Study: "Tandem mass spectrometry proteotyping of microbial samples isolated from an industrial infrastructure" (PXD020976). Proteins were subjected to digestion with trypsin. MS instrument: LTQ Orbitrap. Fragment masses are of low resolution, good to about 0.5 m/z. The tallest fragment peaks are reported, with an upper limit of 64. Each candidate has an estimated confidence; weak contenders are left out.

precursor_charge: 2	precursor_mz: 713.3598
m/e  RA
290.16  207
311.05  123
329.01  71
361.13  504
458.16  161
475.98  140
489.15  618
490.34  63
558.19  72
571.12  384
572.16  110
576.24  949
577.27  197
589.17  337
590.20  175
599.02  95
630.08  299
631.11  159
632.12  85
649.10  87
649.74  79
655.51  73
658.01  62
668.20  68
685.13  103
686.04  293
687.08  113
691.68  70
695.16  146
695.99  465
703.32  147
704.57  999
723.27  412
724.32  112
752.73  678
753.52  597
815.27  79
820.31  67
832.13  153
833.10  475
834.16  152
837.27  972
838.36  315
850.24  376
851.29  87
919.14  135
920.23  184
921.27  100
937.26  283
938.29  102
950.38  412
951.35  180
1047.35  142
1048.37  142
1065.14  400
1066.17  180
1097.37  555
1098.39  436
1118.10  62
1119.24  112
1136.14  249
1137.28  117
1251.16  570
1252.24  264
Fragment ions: 290.16 (y2 +DR); 361.13 (y3 +A); 489.15 (y4 +Q); 576.24 (y5 +S); 723.27 (y6 +F); 837.27 (y7 +N); 950.38 (y8 +L); 1097.37 (y9 +F); 599.02 (y10²⁺ +V); 649.74 (y11²⁺ +T); 329.01 (b4); 475.98 (b5 +F); 589.17 (b6 +L); 703.32 (b7 +N); 850.24 (b8 +F); 937.26 (b9 +S); 558.19 (y5-H2O); 820.31 (y7-NH3); 311.05 (b4-H2O); 458.16 (b5-H2O); 571.12 (b6-H2O); 920.23 (b9-NH3); 1047.35 (b10-H2O); 1048.37 (b10-NH3); 685.13 (b7-H2O or y12²⁺); 704.57 (prec-H2O²⁺); 490.34 (y4+i); 572.16 (b6-H2O+i); 577.27 (y5+i); 590.20 (b6+i); 724.32 (y6+i); 838.36 (y7+i); 851.29 (b8+i); 921.27 (b9-NH3+i); 938.29 (b9+i); 951.35 (y8+i); 1098.39 (y9+i)
Possible identities:
1) GATVFLNFSQADR: 0.99
Molecular formula: C63H96N18O20; Calculated mass: 1424.7048 Da; Error: +0.2 ppm; Cleavages seen: 10 of 12; Neutral mass: 1424.705 Da